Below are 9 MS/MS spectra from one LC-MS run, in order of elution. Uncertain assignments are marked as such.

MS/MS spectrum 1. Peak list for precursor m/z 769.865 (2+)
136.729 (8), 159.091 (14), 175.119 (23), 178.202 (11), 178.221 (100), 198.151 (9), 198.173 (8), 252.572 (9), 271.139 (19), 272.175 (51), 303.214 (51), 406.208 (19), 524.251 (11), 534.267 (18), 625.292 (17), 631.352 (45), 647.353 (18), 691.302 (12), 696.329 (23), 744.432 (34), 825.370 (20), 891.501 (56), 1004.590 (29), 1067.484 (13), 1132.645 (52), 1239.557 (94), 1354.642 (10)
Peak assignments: 159.091 (immonium W), 175.119 (y1), 272.175 (a2), 524.251 (y4), 625.292 (y5), 696.329 (y6), 825.370 (y7), 1239.557 (y10)
Top hit: WIGDK(+114.04)EATYGER
Reliability: 99%
Elemental formula: C67H99N19O23; Share of listed intensity explained: 33%; Protein: Ribonucleoside-diphosphate reductase subunit M2 (RRM2, P31350); Protein's organism: Homo sapiens; Order taken from the database: W1-I2, G3-K5, Y9-E11

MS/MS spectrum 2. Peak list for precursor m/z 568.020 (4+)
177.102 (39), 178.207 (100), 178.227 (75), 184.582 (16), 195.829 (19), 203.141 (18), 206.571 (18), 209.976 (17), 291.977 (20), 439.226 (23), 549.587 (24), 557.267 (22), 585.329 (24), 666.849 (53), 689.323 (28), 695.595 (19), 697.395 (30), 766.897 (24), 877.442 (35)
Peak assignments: 177.102 (a2), 666.849 (y10++), 697.395 (y6), 766.897 (y12++)
Top hit: GFC(+57.02)QDESIYK(+114.04)TEPRPEAK
Reliability: 60%
Competing matches: something else, 40%

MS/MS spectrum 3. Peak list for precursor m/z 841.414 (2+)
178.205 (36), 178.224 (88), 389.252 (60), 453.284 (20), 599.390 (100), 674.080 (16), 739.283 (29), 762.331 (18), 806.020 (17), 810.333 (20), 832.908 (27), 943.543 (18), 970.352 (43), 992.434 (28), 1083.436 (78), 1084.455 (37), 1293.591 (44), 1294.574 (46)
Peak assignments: 389.252 (y2), 453.284 (PIK(+114.04) internal), 599.390 (y4), 739.283 (b6), 810.333 (b7), 832.908 (prec-NH3++), 943.543 (y7), 970.352 (b8), 1083.436 (b9), 1293.591 (b11)
Top hit: DLEEDHAC(+57.02)IPIK(+114.04)K
Reliability: 85%
Competing matches: something else, 15%
Elemental formula: C71H116N20O25S; Share of listed intensity explained: 61%; Protein: Elongation factor 2 (EEF2, P13639); Protein's organism: Homo sapiens; Order taken from the database: D1-H6, P10-I11, K12-K13

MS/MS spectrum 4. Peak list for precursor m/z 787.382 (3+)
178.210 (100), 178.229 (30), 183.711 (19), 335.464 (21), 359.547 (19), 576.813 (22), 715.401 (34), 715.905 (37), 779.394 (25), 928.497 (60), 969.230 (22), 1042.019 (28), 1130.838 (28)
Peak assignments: 715.401 (y12++), 715.905 (y12++ iso1), 928.497 (y16++), 1042.019 (y18-NH3++)
Top hit: MEEDPDDVPHGHITSLAVK(+114.04)R
Reliability: 60%
Competing matches: something else, 40%

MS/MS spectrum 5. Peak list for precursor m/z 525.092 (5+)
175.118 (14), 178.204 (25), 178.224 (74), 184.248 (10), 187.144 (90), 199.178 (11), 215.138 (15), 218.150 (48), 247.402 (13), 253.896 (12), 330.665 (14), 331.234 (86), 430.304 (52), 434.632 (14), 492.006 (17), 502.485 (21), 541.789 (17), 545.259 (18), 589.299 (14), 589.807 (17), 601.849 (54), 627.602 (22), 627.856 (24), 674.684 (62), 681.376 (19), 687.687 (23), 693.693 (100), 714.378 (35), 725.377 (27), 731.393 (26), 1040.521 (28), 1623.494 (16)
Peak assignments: 218.150 (y2), 331.234 (y3), 430.304 (y4), 545.259 (b5), 589.299 (b10++), 589.807 (b10++ iso1), 601.849 (y11++), 693.693 (b17+++), 731.393 (b18+++)
Top hit: ATEKDKVEIYK(+114.04)SFRPGDIVLAK
Reliability: 55%
Competing matches: ATEKDK(+114.04)VEIYKSFRPGDIVLAK, 25%; ATEK(+114.04)DKVEIYKSFRPGDIVLAK, 5%
Protein: Exosome complex component CSL4 (EXOSC1, Q9Y3B2); Protein's organism: Homo sapiens

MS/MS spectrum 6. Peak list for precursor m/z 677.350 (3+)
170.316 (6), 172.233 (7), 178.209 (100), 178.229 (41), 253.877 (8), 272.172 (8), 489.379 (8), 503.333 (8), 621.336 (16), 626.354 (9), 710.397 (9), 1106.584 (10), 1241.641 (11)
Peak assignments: 272.172 (y2), 621.336 (y10++), 626.354 (y6), 1241.641 (y10)
Top hit: EPATINYPFEK(+114.04)GPLSPR
Reliability: 60%
Competing matches: something else, 40%

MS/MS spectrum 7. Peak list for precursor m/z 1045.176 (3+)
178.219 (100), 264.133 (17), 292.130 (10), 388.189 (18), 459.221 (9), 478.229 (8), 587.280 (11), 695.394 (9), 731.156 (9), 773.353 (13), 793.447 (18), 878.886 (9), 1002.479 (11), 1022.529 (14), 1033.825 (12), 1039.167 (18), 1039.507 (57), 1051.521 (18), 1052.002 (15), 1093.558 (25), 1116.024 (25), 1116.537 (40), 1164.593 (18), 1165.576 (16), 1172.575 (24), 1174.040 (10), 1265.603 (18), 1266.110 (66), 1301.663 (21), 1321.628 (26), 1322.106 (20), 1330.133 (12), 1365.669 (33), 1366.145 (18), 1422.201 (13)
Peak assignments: 264.133 (a2), 292.130 (b2), 388.189 (b3-NH3), 459.221 (b4-NH3), 587.280 (b5-NH3), 773.353 (b6-NH3), 793.447 (y7), 1022.529 (y9), 1039.167 (prec-H2O+++), 1039.507 (prec-NH3+++), 1051.521 (y17++), 1093.558 (y10), 1116.024 (y18++), 1164.593 (y11), 1172.575 (y19++), 1265.603 (y20++), 1301.663 (y12)
Top hit: QYLAQWLEK(+114.04)QDWEHAANDVSFATIR
Reliability: 90%
Elemental formula: C141H205N39O43; Share of listed intensity explained: 44%; Protein: Signal transducer and activator of transcription 1-alpha/beta (STAT1, P42224); Protein's organism: Homo sapiens; Order taken from the database: Q1-Y2, L3-Q5, K9-E13, N17-D18, V19-R25

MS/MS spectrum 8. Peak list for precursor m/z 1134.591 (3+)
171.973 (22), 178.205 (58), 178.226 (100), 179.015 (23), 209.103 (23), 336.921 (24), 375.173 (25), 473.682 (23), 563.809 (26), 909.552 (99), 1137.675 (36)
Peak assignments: 209.103 (b2), 909.552 (y9), 1137.675 (y11)
Top hit: AHAAVWNAQEAQADFAK(+114.04)VLELDPALAPVVSR
Reliability: 60%
Competing matches: something else, 40%

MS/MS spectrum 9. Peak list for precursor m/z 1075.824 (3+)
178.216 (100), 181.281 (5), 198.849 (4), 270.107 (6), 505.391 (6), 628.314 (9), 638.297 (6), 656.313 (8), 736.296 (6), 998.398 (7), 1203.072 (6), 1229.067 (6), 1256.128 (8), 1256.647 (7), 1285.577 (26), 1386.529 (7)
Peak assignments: 270.107 (b3), 638.297 (b6-H2O), 736.296 (y6), 998.398 (y8), 1285.577 (y20++), 1386.529 (y11)
Top hit: GPDWSIPILDFVEQK(+114.04)C(+57.02)EVFDDEEESK
Reliability: 60%
Competing matches: something else, 40%

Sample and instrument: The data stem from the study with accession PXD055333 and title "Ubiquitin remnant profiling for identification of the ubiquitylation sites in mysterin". The sample under study is from Homo sapiens. Conditions of this sample: strain: HEK293T; material: cells; genotype: mysterin RING finger mutant (H4014N) overexpression; extract: K-ε-GG ubiquitin remnant peptide enrichment. The digesting enzyme was trypsin. Tandem mass spectra were obtained on Orbitrap Fusion Lumos by means of HCD fragmentation.